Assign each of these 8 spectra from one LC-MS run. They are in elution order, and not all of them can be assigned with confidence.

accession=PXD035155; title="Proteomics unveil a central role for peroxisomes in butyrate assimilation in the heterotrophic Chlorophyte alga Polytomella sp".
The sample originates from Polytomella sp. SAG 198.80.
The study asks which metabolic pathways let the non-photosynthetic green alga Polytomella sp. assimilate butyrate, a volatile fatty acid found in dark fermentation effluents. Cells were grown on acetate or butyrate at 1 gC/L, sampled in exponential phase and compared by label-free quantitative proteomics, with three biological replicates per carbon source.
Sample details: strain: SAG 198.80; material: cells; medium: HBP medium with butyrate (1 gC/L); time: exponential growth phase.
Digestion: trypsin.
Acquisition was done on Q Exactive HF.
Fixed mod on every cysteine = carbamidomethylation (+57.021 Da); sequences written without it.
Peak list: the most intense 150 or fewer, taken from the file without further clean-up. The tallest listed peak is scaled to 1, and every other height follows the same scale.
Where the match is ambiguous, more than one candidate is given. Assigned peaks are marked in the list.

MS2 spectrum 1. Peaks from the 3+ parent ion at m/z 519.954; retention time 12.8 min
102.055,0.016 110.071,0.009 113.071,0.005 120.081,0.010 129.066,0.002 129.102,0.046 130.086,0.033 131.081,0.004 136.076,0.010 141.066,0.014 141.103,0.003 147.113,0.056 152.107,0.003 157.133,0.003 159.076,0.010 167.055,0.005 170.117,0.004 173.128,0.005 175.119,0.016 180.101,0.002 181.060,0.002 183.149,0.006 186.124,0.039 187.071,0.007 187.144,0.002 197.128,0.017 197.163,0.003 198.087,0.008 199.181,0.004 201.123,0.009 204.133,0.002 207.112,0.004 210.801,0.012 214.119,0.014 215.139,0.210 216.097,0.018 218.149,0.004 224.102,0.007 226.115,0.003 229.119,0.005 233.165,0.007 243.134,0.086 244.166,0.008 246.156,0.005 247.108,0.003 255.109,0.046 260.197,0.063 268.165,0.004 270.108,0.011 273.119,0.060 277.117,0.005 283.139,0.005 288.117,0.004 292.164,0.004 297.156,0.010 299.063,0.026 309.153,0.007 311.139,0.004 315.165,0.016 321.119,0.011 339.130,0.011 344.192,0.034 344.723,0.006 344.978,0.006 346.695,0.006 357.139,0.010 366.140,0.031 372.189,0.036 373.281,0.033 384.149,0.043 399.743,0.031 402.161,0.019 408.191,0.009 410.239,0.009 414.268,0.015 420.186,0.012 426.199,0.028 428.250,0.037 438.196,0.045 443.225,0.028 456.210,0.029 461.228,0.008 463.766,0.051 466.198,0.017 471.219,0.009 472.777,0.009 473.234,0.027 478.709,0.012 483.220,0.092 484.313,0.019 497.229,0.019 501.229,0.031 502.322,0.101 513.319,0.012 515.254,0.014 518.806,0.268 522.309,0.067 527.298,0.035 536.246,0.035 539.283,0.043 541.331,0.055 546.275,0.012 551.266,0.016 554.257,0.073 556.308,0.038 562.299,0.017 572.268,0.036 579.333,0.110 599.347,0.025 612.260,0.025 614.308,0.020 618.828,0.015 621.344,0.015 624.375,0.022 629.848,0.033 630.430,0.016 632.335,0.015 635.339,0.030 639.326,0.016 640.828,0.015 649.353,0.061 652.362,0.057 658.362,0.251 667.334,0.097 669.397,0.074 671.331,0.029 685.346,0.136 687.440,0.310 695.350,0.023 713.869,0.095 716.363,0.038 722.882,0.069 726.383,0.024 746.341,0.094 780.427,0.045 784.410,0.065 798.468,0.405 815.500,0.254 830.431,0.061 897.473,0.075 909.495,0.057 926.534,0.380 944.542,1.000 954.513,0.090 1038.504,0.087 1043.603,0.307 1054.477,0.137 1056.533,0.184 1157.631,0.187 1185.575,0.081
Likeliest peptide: no reliable match

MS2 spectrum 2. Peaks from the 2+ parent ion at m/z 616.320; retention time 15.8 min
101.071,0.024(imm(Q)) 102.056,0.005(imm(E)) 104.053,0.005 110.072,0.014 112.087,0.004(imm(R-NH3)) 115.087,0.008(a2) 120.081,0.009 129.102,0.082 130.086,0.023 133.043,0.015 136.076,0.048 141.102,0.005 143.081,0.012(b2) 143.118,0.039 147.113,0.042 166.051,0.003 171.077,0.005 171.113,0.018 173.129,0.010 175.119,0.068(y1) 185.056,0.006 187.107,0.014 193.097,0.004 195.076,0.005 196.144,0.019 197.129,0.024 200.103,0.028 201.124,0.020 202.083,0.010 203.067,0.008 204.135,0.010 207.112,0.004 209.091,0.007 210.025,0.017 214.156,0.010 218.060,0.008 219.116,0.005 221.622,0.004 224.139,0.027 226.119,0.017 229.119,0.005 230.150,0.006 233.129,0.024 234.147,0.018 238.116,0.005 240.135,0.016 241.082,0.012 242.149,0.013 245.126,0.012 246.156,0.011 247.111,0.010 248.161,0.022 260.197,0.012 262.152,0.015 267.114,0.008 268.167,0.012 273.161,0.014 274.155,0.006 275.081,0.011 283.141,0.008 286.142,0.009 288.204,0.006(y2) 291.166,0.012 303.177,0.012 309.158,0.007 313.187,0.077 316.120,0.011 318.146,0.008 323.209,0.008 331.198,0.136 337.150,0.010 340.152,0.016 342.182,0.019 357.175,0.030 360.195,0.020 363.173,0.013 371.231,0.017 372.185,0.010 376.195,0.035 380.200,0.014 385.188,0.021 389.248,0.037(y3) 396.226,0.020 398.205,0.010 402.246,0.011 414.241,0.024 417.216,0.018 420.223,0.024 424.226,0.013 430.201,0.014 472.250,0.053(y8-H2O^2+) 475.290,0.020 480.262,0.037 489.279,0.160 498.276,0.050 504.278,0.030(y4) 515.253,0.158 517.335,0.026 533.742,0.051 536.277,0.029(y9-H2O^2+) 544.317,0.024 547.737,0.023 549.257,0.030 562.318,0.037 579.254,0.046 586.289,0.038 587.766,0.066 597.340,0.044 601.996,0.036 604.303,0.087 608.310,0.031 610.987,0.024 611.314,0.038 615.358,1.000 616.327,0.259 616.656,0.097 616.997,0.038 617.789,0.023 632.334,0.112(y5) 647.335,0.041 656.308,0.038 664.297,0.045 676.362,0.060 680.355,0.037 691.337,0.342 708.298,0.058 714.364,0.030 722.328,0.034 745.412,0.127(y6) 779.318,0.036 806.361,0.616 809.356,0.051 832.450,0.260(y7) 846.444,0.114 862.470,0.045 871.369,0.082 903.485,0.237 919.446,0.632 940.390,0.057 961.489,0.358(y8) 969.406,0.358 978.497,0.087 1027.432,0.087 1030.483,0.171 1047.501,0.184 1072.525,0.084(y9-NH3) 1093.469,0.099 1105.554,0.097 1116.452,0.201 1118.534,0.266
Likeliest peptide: AAQESLQDTLR
Probability correct: 0.95
Close rivals: none in contention
Modifications: none | Molecular formula: C50H86N16O20

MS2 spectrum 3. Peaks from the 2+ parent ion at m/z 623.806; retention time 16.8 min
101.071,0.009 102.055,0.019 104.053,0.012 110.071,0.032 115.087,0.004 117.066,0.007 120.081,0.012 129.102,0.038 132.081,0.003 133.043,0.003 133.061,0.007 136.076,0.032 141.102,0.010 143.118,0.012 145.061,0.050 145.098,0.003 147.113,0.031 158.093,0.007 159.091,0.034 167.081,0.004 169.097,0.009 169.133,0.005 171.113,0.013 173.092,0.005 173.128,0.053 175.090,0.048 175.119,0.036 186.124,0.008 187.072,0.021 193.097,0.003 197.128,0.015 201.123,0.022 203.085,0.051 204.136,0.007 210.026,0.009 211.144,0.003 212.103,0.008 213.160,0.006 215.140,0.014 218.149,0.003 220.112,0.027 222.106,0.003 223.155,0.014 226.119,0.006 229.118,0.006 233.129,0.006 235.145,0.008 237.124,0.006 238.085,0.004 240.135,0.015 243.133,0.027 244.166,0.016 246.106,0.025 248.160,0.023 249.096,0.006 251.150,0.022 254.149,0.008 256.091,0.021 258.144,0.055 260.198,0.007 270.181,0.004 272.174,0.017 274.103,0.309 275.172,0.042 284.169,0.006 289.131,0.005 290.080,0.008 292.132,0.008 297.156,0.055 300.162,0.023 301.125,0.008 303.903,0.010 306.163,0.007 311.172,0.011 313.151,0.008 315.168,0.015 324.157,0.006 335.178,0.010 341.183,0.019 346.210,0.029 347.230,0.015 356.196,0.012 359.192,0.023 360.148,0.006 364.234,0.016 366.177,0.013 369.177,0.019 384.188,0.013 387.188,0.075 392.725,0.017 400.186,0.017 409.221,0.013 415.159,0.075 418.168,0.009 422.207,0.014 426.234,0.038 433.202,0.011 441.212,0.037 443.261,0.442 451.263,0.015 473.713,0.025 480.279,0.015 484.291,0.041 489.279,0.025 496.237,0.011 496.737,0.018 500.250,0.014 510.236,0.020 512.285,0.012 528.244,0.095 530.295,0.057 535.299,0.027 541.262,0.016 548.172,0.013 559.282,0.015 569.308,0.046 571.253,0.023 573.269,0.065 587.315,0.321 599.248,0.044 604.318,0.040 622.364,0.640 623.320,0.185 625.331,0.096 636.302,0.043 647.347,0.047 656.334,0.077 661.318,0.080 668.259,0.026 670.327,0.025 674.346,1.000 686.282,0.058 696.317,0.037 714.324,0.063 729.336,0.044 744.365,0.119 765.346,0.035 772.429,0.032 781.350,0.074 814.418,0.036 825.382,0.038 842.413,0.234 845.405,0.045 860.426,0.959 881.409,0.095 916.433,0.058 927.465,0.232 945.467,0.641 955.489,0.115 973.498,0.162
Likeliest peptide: unidentified

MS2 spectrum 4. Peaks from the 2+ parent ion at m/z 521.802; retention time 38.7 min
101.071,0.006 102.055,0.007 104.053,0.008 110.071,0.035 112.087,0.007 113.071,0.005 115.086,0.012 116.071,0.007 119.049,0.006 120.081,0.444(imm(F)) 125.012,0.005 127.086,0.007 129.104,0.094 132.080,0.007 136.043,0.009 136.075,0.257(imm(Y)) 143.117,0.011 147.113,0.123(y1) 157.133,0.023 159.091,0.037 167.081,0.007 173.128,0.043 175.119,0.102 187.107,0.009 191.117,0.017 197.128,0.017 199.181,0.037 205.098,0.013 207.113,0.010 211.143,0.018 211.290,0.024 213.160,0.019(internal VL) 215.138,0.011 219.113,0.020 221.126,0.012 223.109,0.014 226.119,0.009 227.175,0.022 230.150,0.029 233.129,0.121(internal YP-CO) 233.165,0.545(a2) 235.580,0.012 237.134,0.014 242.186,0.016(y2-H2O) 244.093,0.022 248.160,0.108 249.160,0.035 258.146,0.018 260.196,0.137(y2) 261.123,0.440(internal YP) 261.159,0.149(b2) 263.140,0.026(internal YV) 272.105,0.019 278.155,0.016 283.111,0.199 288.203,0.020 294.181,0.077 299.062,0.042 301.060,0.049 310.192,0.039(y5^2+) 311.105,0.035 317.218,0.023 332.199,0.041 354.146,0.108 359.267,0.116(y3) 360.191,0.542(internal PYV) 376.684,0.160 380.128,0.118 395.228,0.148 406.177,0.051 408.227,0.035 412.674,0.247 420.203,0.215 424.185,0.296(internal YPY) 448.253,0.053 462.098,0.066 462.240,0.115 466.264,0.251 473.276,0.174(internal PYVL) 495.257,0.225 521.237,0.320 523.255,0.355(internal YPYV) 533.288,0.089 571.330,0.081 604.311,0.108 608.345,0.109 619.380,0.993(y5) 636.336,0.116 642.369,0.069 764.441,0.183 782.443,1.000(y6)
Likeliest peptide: FLYPYVLK
Probability correct: 0.65
Close rivals: another sequence or form, 0.35

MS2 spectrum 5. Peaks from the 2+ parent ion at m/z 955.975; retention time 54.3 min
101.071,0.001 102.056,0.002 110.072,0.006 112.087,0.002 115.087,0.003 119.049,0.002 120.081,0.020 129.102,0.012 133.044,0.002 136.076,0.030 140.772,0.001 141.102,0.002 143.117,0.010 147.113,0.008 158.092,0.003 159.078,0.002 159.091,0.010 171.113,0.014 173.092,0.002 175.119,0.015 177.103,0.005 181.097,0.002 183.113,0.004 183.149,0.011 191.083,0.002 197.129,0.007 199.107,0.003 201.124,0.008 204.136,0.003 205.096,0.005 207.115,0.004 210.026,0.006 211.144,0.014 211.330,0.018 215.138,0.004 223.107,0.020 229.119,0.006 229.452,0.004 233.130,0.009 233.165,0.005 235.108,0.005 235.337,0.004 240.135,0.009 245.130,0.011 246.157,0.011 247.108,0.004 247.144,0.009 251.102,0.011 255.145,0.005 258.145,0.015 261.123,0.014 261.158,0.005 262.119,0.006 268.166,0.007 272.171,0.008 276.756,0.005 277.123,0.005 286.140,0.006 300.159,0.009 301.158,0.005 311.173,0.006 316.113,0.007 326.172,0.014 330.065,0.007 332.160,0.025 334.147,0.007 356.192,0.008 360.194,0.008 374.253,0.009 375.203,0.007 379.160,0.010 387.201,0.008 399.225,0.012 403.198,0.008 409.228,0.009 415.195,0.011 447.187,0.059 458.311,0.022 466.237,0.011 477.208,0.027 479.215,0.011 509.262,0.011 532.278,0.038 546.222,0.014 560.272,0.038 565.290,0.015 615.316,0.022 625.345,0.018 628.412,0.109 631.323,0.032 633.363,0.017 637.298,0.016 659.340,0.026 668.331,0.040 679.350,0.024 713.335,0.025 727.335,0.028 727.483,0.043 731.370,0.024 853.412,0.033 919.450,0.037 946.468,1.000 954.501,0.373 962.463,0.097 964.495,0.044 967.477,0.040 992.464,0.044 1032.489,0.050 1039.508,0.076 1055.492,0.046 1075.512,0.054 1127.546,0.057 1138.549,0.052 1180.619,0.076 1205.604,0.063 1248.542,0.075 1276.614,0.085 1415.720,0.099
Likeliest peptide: no peptide assigned

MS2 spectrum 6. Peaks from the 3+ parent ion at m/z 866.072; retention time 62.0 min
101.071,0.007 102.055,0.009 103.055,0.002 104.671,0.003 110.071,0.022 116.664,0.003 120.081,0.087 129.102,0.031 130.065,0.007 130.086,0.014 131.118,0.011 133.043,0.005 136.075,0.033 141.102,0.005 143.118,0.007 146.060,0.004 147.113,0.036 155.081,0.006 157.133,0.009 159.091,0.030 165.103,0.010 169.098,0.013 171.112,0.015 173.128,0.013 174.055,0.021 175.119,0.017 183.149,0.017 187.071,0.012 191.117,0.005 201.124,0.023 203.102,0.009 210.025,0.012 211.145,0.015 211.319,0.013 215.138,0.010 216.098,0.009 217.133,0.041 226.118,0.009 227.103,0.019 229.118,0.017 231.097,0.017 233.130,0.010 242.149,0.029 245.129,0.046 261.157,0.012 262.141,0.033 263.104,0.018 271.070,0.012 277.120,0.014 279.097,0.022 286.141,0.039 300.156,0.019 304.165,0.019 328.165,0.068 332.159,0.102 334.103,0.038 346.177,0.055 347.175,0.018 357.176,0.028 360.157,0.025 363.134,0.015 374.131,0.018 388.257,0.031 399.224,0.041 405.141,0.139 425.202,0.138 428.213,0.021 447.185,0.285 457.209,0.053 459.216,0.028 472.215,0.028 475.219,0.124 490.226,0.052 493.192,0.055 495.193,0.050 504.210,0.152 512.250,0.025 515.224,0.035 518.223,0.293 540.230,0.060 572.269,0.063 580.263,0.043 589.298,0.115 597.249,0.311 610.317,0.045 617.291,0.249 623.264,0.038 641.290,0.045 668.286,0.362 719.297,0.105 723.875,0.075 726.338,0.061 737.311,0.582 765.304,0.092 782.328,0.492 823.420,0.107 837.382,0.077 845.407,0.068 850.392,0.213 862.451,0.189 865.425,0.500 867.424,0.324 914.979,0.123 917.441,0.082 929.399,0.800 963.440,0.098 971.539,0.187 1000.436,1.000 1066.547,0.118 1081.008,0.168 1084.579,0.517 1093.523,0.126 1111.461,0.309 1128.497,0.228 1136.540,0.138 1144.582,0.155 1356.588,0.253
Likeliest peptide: no peptide assigned

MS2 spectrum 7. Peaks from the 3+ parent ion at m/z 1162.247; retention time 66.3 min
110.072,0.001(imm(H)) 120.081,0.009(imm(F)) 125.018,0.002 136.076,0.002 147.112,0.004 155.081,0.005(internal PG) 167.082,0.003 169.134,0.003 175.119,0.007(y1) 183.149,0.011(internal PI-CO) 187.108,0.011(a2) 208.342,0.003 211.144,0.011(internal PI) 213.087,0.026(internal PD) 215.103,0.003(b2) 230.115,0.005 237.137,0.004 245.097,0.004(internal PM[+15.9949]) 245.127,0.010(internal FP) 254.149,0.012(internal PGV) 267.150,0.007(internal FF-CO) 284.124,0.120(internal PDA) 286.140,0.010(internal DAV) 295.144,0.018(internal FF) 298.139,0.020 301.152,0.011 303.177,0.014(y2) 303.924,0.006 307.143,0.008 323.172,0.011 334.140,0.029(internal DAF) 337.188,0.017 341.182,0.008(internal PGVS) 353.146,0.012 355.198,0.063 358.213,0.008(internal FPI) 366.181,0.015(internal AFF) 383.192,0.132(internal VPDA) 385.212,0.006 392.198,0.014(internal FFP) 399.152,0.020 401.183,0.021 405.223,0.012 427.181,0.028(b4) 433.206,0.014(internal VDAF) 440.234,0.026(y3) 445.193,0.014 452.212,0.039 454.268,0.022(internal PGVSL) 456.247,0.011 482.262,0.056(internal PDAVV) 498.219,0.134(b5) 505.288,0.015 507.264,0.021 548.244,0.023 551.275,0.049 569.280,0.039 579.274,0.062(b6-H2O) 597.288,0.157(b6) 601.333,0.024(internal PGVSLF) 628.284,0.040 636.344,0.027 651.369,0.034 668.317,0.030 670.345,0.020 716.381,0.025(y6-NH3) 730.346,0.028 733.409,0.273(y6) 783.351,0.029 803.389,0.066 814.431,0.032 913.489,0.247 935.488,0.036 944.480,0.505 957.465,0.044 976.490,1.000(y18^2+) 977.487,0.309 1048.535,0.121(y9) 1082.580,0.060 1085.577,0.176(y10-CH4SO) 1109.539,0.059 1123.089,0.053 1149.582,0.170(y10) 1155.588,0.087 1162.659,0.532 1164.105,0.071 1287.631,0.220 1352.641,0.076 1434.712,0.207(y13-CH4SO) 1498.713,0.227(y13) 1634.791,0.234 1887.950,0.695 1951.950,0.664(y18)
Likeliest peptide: DVPDAVVDAFFFPIPGVSLFSDTAPM[+15.9949]PPVHQR
Probability correct: 0.90
Close rivals: none in contention
Modifications: oxidation on M26 | Molecular formula: C162H238N38O46S

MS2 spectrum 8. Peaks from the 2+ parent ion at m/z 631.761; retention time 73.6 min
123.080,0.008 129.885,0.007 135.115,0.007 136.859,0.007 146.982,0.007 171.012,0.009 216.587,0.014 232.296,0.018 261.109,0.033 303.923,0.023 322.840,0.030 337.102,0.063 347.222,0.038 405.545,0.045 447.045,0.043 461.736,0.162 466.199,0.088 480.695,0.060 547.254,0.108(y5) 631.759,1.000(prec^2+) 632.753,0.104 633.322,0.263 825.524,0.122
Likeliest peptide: GEVGEDEGEGER
Probability correct: 0.50
Close rivals: another sequence or form, 0.50